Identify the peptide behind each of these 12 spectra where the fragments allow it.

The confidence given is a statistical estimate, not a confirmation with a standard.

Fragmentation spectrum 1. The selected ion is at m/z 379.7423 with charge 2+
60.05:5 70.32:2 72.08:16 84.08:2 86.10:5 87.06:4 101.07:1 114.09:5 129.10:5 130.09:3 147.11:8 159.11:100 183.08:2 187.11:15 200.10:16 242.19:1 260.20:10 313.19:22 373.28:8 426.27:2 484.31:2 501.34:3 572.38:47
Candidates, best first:
1. SVAQLLK | very likely
Fragment matches:
147.11,y1
260.20,y2
373.28,y3
501.34,y4
572.38,y5
187.11,b2
129.10,y1-H2O
130.09,y1-NH3
242.19,y2-H2O
484.31,y4-NH3
60.05,a1
159.11,a2
200.10,internal AQ
313.19,internal AQL
426.27,internal AQLL
72.08,Imm-V
84.08,Imm-K-NH3
86.10,Imm-L/I
101.07,Imm-Q

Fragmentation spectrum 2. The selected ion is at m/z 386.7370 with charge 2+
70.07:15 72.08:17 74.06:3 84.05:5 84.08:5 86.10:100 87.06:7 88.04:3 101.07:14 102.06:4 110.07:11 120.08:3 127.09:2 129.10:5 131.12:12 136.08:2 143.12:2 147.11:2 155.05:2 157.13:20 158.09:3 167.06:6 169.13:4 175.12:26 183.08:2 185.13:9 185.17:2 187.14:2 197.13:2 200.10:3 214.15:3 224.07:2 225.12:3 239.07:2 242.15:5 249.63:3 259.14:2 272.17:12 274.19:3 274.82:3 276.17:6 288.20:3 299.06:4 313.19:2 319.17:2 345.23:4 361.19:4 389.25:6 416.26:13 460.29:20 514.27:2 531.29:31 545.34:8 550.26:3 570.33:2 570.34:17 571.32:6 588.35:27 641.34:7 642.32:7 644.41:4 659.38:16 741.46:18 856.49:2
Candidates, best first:
1. LAQALTR | very likely
Fragment matches:
175.12,y1
276.17,y2
389.25,y3
460.29,y4
588.35,y5
659.38,y6
185.13,b2
313.19,b3
158.09,y1-NH3
259.14,y2-NH3
570.34,y5-H2O
571.32,y5-NH3
157.13,a2
200.10,internal AQ
74.06,Imm-T
84.05,Imm-Q-NH3
86.10,Imm-L/I
101.07,Imm-Q

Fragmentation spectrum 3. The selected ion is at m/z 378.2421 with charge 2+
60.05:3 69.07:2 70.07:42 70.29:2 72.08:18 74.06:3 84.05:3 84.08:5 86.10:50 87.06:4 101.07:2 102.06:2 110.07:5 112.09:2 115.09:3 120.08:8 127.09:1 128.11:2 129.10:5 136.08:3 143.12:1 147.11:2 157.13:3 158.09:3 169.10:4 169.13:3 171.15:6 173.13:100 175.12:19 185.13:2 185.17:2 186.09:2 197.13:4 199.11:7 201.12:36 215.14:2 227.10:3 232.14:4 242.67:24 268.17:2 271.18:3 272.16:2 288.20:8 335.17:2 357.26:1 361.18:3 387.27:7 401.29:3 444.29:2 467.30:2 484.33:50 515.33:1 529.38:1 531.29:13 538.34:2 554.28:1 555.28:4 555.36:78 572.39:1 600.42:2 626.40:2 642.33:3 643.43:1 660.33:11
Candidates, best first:
1. SIAPVLR | very likely
Fragment matches:
175.12,y1
288.20,y2
387.27,y3
484.33,y4
242.67,y4²⁺
555.36,y5
201.12,b2
272.16,b3
158.09,y1-NH3
271.18,y2-NH3
467.30,y4-NH3
538.34,y5-NH3
60.05,a1
173.13,a2
157.13,internal IA-CO
169.10,internal AP
169.13,internal PV-CO
185.13,internal IA
197.13,internal PV
268.17,internal APV
70.07,Imm-P
72.08,Imm-V
86.10,Imm-L/I
112.09,Imm-R-NH3

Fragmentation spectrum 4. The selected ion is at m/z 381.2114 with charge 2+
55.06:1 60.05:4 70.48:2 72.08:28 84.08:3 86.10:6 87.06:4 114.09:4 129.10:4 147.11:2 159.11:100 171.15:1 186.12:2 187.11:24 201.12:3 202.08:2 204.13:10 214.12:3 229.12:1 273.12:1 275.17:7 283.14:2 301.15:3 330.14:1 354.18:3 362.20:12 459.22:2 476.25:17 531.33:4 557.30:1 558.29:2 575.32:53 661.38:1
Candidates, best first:
1. SVVNSAGK | near certain
Fragment matches:
147.11,y1
204.13,y2
275.17,y3
362.20,y4
476.25,y5
575.32,y6
187.11,b2
558.29,b6
129.10,y1-H2O
186.12,y2-H2O
459.22,y5-NH3
557.30,y6-H2O
60.05,a1
159.11,a2
202.08,internal NS
214.12,internal VN
273.12,internal NSA
283.14,internal VNS-H2O
301.15,internal VNS
330.14,internal NSAG
72.08,Imm-V
84.08,Imm-K-NH3
87.06,Imm-N

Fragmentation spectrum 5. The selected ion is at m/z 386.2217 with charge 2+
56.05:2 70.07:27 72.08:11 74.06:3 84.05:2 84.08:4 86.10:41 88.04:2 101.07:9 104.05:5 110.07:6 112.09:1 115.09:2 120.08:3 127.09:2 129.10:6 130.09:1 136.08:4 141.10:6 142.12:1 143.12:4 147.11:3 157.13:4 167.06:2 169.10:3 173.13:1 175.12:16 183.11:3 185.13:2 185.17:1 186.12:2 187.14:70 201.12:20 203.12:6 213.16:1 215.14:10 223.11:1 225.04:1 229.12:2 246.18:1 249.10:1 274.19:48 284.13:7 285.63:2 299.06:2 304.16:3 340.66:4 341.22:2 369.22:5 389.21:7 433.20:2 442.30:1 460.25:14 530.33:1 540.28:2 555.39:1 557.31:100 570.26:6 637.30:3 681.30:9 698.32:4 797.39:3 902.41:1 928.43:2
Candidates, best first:
1. TLPADVR | very likely
Fragment matches:
175.12,y1
274.19,y2
389.21,y3
460.25,y4
557.31,y5
215.14,b2
540.28,y5-NH3
74.06,a1
187.14,a2
141.10,internal PA-CO
169.10,internal PA
284.13,internal PAD
70.07,Imm-P
72.08,Imm-V
86.10,Imm-L/I
88.04,Imm-D
112.09,Imm-R-NH3

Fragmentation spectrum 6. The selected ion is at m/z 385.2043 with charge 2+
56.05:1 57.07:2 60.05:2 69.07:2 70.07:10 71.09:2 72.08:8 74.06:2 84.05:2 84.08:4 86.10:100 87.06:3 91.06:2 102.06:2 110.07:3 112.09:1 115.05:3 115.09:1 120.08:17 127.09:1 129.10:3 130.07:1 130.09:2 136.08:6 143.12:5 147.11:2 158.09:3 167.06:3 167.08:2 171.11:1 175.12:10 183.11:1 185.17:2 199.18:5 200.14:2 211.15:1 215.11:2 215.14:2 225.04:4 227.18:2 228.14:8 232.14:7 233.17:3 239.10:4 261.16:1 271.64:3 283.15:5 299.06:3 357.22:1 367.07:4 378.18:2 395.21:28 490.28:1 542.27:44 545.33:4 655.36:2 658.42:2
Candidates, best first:
1. GGLFYGR | likely
Fragment matches:
175.12,y1
232.14,y2
395.21,y3
542.27,y4
271.64,y4²⁺
655.36,y5
115.05,b2
228.14,b3
158.09,y1-NH3
215.11,y2-NH3
378.18,y3-NH3
87.06,a2
200.14,a3
143.12,internal GL-CO
171.11,internal GL
233.17,internal LF-CO
261.16,internal LF
86.10,Imm-L/I
112.09,Imm-R-NH3
120.08,Imm-F
136.08,Imm-Y

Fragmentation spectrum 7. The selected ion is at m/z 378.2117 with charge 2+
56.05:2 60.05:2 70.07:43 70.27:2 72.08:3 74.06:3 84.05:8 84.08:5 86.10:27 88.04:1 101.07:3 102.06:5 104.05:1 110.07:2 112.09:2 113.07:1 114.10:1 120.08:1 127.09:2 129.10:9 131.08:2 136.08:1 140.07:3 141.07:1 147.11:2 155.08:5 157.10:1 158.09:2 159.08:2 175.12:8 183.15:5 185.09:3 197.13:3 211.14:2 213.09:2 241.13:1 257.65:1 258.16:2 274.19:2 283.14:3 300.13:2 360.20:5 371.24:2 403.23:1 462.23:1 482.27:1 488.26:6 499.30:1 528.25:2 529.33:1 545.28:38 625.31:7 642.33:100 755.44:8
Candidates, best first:
1. LPGQANR | very likely
Fragment matches:
175.12,y1
360.20,y3
488.26,y4
545.28,y5
642.33,y6
211.14,b2
158.09,y1-NH3
528.25,y5-NH3
625.31,y6-NH3
183.15,a2
127.09,internal PG-CO
155.08,internal PG
283.14,internal PGQ
70.07,Imm-P
84.05,Imm-Q-NH3
86.10,Imm-L/I
101.07,Imm-Q
112.09,Imm-R-NH3

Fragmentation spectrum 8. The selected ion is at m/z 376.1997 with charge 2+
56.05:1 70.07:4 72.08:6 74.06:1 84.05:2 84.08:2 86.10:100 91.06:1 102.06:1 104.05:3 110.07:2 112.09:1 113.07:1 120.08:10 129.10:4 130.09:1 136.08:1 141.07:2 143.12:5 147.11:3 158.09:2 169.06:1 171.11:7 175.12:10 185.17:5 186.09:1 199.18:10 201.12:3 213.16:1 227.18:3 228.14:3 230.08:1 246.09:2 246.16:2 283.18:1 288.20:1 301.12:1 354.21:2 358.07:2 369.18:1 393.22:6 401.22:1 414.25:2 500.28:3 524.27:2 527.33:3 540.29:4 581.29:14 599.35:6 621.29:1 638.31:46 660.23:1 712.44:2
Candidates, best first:
1. LGGMFAR | very likely
Fragment matches:
175.12,y1
246.16,y2
393.22,y3
524.27,y4
581.29,y5
638.31,y6
171.11,b2
228.14,b3
158.09,y1-NH3
621.29,y6-NH3
143.12,a2
246.09,internal GGM
86.10,Imm-L/I
104.05,Imm-M
112.09,Imm-R-NH3
120.08,Imm-F

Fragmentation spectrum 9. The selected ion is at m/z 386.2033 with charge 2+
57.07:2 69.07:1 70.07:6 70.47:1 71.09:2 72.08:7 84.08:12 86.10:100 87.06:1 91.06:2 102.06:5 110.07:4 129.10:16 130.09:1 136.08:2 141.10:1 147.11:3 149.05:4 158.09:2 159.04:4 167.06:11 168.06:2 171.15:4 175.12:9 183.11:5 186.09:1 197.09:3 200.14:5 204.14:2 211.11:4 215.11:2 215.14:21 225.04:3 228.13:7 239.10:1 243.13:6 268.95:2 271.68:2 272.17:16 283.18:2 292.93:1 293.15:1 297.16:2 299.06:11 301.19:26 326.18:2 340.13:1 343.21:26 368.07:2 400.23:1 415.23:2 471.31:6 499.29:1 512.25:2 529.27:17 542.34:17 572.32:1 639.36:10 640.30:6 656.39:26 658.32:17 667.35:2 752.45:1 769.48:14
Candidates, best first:
1. LENNPGK | very likely
Fragment matches:
147.11,y1
204.14,y2
301.19,y3
415.23,y4
529.27,y5
658.32,y6
243.13,b2
129.10,y1-H2O
130.09,y1-NH3
283.18,y3-H2O
512.25,y5-NH3
640.30,y6-H2O
215.14,a2
70.07,Imm-P
84.08,Imm-K-NH3
86.10,Imm-L/I
87.06,Imm-N
102.06,Imm-E

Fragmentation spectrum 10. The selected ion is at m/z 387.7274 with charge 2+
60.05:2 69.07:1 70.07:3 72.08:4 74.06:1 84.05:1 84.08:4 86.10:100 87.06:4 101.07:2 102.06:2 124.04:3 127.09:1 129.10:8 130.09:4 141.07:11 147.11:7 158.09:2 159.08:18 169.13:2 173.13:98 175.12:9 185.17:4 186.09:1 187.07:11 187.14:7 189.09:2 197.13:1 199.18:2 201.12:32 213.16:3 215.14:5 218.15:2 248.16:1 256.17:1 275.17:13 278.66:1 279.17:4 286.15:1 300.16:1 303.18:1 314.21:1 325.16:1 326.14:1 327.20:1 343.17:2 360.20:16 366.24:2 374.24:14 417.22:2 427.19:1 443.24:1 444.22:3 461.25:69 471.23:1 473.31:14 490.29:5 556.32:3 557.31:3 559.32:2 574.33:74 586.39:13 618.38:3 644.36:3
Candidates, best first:
1. SLITGQR | very likely
Fragment matches:
175.12,y1
303.18,y2
360.20,y3
461.25,y4
574.33,y5
201.12,b2
314.21,b3
158.09,y1-NH3
286.15,y2-NH3
343.17,y3-NH3
443.24,y4-H2O
444.22,y4-NH3
556.32,y5-H2O
278.66,y5-H2O²⁺
60.05,a1
173.13,a2
141.07,internal TG-H2O
159.08,internal TG
186.09,internal GQ
187.14,internal IT-CO
197.13,internal IT-H2O
215.14,internal IT
74.06,Imm-T
84.05,Imm-Q-NH3
86.10,Imm-L/I
101.07,Imm-Q

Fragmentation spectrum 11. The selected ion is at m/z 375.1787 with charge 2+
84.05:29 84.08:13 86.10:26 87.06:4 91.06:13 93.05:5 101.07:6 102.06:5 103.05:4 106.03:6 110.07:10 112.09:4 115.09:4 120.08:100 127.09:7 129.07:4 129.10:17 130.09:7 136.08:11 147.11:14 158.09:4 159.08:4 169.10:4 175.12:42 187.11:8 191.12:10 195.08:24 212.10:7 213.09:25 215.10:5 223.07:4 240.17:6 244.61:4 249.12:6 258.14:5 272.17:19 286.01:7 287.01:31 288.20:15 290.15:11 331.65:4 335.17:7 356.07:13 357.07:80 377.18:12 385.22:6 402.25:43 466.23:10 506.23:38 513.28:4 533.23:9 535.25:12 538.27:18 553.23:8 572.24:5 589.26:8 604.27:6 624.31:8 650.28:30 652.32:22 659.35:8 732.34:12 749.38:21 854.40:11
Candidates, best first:
1. VDAEGMK | very likely
Fragment matches:
147.11,y1
335.17,y3
535.25,y5
650.28,y6
215.10,b2
129.10,y1-H2O
130.09,y1-NH3
187.11,a2
258.14,a3
84.05,Imm-E-H2O
84.08,Imm-K-NH3
102.06,Imm-E

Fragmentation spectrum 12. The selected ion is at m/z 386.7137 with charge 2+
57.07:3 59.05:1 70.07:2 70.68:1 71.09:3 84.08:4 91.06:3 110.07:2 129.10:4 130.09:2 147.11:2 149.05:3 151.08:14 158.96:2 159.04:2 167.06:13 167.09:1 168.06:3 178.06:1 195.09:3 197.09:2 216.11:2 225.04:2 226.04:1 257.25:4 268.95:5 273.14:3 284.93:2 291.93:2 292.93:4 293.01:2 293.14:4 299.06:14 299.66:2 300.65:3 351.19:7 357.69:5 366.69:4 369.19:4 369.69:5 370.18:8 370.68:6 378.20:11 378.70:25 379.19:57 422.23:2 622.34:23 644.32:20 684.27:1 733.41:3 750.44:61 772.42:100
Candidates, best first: no confident match

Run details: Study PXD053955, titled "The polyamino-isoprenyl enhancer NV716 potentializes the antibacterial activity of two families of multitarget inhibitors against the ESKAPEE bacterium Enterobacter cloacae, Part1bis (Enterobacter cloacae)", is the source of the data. Organism: Enterobacter cloacae. Recorded for this sample: strain: ATCC 23355; material: cell lysate; extract: streptavidin enrichment of click-labelled proteins. The protein sample was treated with trypsin for digestion. Tandem mass spectra were obtained on Q Exactive Plus. The peak lists were processed by MaxQuant, which moves fragments of known charge to their 1+ m/z.